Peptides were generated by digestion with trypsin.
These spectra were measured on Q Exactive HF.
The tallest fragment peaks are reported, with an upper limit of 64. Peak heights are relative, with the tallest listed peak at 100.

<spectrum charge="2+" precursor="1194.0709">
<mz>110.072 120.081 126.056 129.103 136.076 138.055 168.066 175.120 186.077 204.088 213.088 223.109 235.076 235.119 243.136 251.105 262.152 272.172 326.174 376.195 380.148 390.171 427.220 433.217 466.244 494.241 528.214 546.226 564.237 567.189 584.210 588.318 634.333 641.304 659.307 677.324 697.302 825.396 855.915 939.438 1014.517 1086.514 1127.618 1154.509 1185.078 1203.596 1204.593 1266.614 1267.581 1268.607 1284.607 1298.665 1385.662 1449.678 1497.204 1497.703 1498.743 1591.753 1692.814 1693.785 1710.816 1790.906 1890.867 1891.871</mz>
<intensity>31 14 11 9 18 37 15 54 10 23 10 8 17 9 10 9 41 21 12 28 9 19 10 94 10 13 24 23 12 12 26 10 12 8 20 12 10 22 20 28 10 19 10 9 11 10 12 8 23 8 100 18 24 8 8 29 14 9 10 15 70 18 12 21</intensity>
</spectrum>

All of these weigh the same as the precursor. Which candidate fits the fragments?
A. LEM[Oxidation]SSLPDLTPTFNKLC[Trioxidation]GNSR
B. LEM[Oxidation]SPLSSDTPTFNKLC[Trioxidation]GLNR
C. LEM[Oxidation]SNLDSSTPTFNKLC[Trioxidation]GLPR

Answer: A, LEM[Oxidation]SSLPDLTPTFNKLC[Trioxidation]GNSR. Compare the matched b and y ions: 18 for A, 3 for B and 4 for C.

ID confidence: fairly confident
Fragment ions: 175.120 = y1, 262.152 = y2, 376.195 = y3, 433.217 = y4, 584.210 = y5, 697.302 = y6, 825.396 = y7, 939.438 = y8, 1086.514 = y9, 1284.607 = y11, 1385.662 = y12, 1498.743 = y13, 1710.816 = y15, 855.915 = y15 2+, 243.136 = b2, 390.171 = b3, 564.237 = b5, 677.324 = b6, 567.189 = y5-NH3, 1266.614 = y11-H2O, 1267.581 = y11-NH3, 1692.814 = y15-H2O, 1693.785 = y15-NH3, 326.174 = b3-CH4SO, 546.226 = b5-H2O, 659.307 = b6-H2O, 1185.078 = parent-H2O 2+, 213.088 = PD internal, 235.076 = M[Oxidation]S internal, 427.220 = PDLT internal, 588.318 = PTFNK internal, 120.081 = F immonium